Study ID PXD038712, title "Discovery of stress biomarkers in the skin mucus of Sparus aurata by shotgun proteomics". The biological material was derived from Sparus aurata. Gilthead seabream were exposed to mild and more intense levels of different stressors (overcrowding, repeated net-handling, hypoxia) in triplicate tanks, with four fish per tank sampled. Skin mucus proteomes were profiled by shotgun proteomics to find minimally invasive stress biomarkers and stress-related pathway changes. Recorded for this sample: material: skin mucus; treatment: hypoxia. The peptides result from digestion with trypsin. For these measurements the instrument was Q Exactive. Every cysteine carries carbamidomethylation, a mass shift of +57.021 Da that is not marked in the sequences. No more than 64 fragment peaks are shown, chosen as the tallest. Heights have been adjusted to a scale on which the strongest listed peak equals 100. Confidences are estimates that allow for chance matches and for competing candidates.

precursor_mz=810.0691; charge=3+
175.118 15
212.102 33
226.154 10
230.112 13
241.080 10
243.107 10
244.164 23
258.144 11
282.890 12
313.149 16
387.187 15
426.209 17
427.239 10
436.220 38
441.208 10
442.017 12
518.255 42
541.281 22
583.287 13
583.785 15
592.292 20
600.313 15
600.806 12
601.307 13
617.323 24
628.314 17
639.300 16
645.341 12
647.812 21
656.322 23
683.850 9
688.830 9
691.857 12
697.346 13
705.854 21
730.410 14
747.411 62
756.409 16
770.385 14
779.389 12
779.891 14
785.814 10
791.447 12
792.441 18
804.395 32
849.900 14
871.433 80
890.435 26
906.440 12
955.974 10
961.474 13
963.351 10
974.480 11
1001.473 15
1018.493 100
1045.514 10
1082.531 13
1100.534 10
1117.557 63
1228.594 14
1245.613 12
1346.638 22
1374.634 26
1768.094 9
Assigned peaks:
518.255 y4
617.323 y5
730.410 y6
890.435 y7
961.474 y8
1018.493 y9
1117.557 y10
1245.613 y11
779.389 y14++
1001.473 y18++
427.239 b4
541.281 b5
628.314 b6
756.409 b7
871.433 b8
436.220 b8++
1082.531 b10
592.292 b11++
656.322 b12++
705.854 b13++
849.900 b16++
906.440 b17++
955.974 b18++
258.144 y2-H2O
387.187 y3-NH3
1100.534 y10-NH3
1228.594 y11-NH3
770.385 y14-H2O++
583.287 b11-H2O++
647.812 b12-NH3++
697.346 b13-NH3++
804.395 parent-NH3+++
212.102 internal PN
230.112 internal TQ
243.107 internal QN
313.149 internal PNT
441.208 internal PNTQ
583.785 b11-H2O++ isotope
779.891 y14++ isotope
Likeliest peptide: RAAQNSKDPNTQVGACIVNQEK (confident)
Formula: C98H166N34O36S | Calculated mass: 2427.1925 Da | Bond coverage: 14 of 21 | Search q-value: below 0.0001 | Protein match: Deoxycytidylate deaminase (LOC115581070, A0A671W2G8) | Protein's organism: Sparus aurata | Measured neutral mass: 2427.185 Da | Order taken from the database: R1-Q4, P9-N10, N19-K22